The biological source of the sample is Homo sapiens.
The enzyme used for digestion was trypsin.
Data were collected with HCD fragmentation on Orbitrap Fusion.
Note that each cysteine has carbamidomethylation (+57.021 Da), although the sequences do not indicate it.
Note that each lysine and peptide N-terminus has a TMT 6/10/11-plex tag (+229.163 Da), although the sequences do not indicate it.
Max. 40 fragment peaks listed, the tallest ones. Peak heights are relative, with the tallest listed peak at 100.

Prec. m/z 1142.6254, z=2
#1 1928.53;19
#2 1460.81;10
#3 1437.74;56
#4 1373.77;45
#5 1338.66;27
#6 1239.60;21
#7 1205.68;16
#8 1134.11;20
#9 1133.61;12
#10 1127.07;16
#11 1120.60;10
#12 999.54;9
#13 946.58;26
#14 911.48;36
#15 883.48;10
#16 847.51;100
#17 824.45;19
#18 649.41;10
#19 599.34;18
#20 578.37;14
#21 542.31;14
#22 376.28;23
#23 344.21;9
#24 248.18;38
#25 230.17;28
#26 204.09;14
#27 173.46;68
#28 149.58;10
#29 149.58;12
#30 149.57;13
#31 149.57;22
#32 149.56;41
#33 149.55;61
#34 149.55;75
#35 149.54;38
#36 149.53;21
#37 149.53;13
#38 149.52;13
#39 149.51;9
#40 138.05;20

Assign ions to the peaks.
| m/z | ion |
|---|---|
| 376.28 | y_1 |
| 578.37 | y_3 |
| 649.41 | y_4 |
| 847.51 | y_6 |
| 946.58 | y_7 |
| 1205.68 | y_9 |
| 1373.77 | y_11 |
| 999.54 | y_18++ |
| 344.21 | b_2 |
| 542.31 | b_4 |
| 599.34 | b_5 |
| 824.45 | b_7 |
| 911.48 | b_8 |
| 1239.60 | b_11 |
| 1338.66 | b_12 |
| 1437.74 | b_13 |
| 1133.61 | parent-H2O++ |
| 1134.11 | parent-NH3++ |
| 230.17 | tag ion |

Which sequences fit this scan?
GGPTGPQSPACVVPTATTK, 99%

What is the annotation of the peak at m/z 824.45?
The ion at m/z 824.45 is b_7, corresponding to the first 7 residues (GGPTGPQ), charge 1+.

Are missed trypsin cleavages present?
It has none.

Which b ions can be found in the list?
b2, b4, b5, b7, b8, b11, b12 and b13.

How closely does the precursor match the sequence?
The m/z should be 1142.6222 in theory, so the error is +2.8 ppm.